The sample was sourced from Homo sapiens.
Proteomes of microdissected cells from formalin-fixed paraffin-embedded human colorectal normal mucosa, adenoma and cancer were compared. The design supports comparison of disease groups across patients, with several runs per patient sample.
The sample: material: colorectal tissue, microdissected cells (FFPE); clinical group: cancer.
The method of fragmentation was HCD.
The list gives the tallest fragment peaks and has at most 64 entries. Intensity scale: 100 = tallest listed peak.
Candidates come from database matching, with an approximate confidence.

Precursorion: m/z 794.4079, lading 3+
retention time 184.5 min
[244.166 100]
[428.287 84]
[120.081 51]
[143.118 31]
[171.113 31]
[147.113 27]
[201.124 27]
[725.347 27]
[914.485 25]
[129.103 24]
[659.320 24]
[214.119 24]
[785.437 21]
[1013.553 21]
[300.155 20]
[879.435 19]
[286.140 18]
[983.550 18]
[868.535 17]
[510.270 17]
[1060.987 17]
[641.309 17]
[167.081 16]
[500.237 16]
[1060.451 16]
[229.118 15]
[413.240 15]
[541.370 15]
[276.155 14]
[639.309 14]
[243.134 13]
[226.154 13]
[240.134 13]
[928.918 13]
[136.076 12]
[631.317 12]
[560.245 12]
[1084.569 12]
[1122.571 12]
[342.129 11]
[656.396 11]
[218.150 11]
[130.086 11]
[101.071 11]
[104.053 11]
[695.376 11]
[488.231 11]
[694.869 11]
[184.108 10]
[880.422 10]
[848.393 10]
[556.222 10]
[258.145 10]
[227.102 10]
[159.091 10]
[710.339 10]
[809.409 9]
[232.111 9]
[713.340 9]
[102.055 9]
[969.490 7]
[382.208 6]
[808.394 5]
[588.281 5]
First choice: GGVMSGAVPAAAAQEAVEEDIPIAK (confidence 99%)
Modified residues: none
Monoisotopic mass: 2380.1944 Da
Mass error: +3.1 ppm
Backbone bonds with an ion: 12 of 24
Species: Homo sapiens
Observed mass: 2380.202 Da
Order taken from the database: G1-V3, M4-A7, P9-A12, A13-A16, P22-I23
Ions assigned: 147.113 is y1, 218.150 is y2, 428.287 is y4, 541.370 is y5, 656.396 is y6, 785.437 is y7, 914.485 is y8, 1013.553 is y9, 214.119 is b3, 560.245 is b7, 659.320 is b8, 969.490 is b12, 129.103 is y1-H2O, 130.086 is y1-NH3, 201.124 is y2-NH3, 641.309 is b8-H2O, 809.409 is b10-H2O, 880.422 is b11-H2O, 240.134 is internal PAA, 300.155 is internal EAV, 382.208 is internal PAAAA, 510.270 is internal PAAAAQ, 101.071 is imm(Q), 102.055 is imm(E), 104.053 is imm(M)